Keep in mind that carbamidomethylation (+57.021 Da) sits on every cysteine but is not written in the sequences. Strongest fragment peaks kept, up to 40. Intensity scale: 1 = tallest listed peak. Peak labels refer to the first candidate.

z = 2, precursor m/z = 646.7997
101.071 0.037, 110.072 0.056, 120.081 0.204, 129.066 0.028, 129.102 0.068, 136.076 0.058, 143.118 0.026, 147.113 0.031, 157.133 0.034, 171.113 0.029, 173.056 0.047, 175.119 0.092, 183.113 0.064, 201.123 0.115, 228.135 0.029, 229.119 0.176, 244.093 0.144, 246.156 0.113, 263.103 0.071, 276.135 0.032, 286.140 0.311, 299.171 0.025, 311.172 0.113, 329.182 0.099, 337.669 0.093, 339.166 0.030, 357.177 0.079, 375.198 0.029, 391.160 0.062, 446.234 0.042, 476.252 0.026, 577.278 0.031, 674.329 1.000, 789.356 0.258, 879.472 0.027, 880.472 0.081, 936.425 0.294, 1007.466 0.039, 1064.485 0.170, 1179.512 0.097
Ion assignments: 175.119 is y1 +R; 246.156 is y2 +A; 375.198 is y3 +E; 446.234 is y4 +A; 577.278 is y5 +M; 674.329 is y6 +P; 337.669 is y6(2+); 789.356 is y7 +D; 936.425 is y8 +F; 1007.466 is y9 +A; 1064.485 is y10 +G; 1179.512 is y11 +D; 229.119 is b2 +LD; 286.140 is b3 +G; 357.177 is b4 +A; 339.166 is b4-H2O; 201.123 is a2; 329.182 is a4; 101.071 is internal GA-CO; 129.066 is internal GA; 173.056 is internal DG; 244.093 is internal DGA; 263.103 is internal FD; 276.135 is internal GAF; 391.160 is internal DGAF; 120.081 is immonium F
Possible peptides:
1. LDGAFDPMAEAR: high
Monoisotopic mass: 1291.5867 Da; Explained intensity: 85%; Backbone bonds with an ion: 11 of 11; Precursor neutral mass: 1291.585 Da; Residues the ladder does not order: none

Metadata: The sample under study is from Methylocystis hydrogenophila. Experimental condition: strain: SC2; material: cells. The peptides come from proteins digested with trypsin. MS used: Q Exactive.